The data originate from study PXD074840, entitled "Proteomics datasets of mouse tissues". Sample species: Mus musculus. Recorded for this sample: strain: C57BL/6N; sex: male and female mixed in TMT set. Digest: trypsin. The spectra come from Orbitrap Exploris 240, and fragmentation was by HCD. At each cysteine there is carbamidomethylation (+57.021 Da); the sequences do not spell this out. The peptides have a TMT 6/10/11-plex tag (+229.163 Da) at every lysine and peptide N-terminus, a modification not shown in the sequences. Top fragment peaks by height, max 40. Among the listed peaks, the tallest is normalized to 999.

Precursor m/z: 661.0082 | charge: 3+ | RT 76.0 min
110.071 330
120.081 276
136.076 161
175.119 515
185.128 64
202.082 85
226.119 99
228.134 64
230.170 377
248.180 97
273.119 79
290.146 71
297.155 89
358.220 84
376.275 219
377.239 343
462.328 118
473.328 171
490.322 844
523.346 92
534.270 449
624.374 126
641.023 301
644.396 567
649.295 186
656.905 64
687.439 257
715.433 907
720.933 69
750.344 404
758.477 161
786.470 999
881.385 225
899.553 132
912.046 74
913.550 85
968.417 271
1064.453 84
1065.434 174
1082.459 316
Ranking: {"FIPGAALNSMTDMLDR": "very high, 99%"}
Calculated monoisotopic mass: 1980.0012 Da | Intensity explained: 81% | Cleavages seen: 13 of 15 | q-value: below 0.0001 | Organism: Mus musculus | Neutral mass: 1980.003 Da | Order not shown by the fragments: P3-G4, M13-L14
Explained peaks:
110.071 330 ?
120.081 276 imm(F)
136.076 161 ?
175.119 515 y1
185.128 64 internal AL
202.082 85 internal NS
226.119 99 internal PGA
228.134 64 internal LN
230.170 377 tag ion
248.180 97 ?
273.119 79 y2-NH3
290.146 71 y2
297.155 89 internal PGAA
358.220 84 ?
376.275 219 ?
377.239 343 b1
462.328 118 a2
473.328 171 ?
490.322 844 b2
523.346 92 ?
534.270 449 y4
624.374 126 ?
641.023 301 ?
644.396 567 b4
649.295 186 y5
656.905 64 ?
687.439 257 a5
715.433 907 b5
720.933 69 ?
750.344 404 y6
758.477 161 a6
786.470 999 b6
881.385 225 y7
899.553 132 b7
912.046 74 ?
913.550 85 ?
968.417 271 y8
1064.453 84 y9-H2O
1065.434 174 y9-NH3
1082.459 316 y9